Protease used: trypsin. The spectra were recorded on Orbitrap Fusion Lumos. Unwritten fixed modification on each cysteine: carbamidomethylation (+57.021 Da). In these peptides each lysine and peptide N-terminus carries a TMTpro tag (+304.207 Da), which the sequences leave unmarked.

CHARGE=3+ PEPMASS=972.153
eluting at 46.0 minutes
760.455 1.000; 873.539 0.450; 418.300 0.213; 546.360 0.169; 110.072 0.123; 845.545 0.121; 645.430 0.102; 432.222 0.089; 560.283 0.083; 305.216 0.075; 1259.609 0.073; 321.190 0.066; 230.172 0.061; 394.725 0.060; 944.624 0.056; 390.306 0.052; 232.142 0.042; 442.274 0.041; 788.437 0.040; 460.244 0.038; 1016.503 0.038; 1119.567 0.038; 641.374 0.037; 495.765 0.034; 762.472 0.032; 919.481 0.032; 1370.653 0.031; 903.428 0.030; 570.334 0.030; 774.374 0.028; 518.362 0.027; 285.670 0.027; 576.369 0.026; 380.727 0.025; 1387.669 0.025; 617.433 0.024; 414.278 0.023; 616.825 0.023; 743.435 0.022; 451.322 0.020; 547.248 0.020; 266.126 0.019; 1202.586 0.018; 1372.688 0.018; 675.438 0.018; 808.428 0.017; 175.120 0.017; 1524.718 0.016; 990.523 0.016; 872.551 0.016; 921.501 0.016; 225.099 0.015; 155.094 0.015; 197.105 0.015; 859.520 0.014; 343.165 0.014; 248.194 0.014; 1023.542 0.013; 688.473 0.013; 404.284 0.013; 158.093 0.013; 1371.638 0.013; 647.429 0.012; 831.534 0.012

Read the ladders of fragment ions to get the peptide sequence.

Neutral precursor mass: 2913.437 Da, from m/z 972.153 at charge 3+.

From the C-terminus, the y series, with water plus one proton (19.018) as its origin:
y1 175.120: +156.102 = R
y2 232.142: +57.022 = G
y4 432.222: +200.080 = a gap that may be A + E (this step gives no order)
y5 547.248: +115.026 = D
y7 774.374: +227.126 = a gap that may be A + R, or L/I + N, or Q + V (this step gives no order)
y8 903.428: +129.054 = E
y9 1016.503: +113.075 = L/I
y10 1202.586: +186.083 = W
y11 1259.609: +57.023 = G
y12 1387.669: +128.060 = Q
y13 1524.718: +137.049 = H
MH+ exceeds the last y ion by 1389.73, corresponding to a gap that this step does not resolve

Reading the b ions from the N-terminus, with a proton (1.007) as the start:
b1 442.274: +441.267 = H with the terminal +304.21
b2 570.334: +128.060 = Q
b3 641.374: +71.040 = A
b4 788.437: +147.063 = F
b5 919.481: +131.044 = M
b6 990.523: +71.042 = A
b7 1119.567: +129.044 = E

Between the cleavages of b 1119.567 and y 1524.718, by the precursor mass: 271.17 = a gap that this step does not resolve

These steps get as far as HQAFMAE[271.17 Da]HQGWLE[227.126 Da]D[200.080 Da]GR, leaving the gaps open. L stands for leucine or isoleucine, which have the same mass.

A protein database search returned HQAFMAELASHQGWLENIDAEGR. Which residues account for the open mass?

The gap of 271.17 is LAS, calculated 271.153.
The gap of 227.126 is NI, calculated 227.127.
The gap of 200.080 is AE, calculated 200.080.
The whole peptide comes to 2913.415 Da, against 2913.437 measured.

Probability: 99%
Identified fragments: Imm-H 110.07 | y4 432.22 | b7²⁺ 560.28 | cleaved tag 305.22 | y11 1259.61 | b3²⁺ 321.19 | b4²⁺ 394.73 | y2 232.14 | b1 442.27 | b4 788.44 | b5²⁺ 460.24 | y9 1016.50 | b7 1119.57 | b3 641.37 | b6²⁺ 495.77 | b5 919.48 | b22²⁺ 1370.65 | y8 903.43 | b2 570.33 | y7 774.37 | b2²⁺ 285.67 | y12 1387.67 | a1 414.28 | b8²⁺ 616.83 | y5 547.25 | y10 1202.59 | b10-H2O 1372.69 | y1 175.12 | y13 1524.72 | b6 990.52 | internal NID 343.17 | y1-NH3 158.09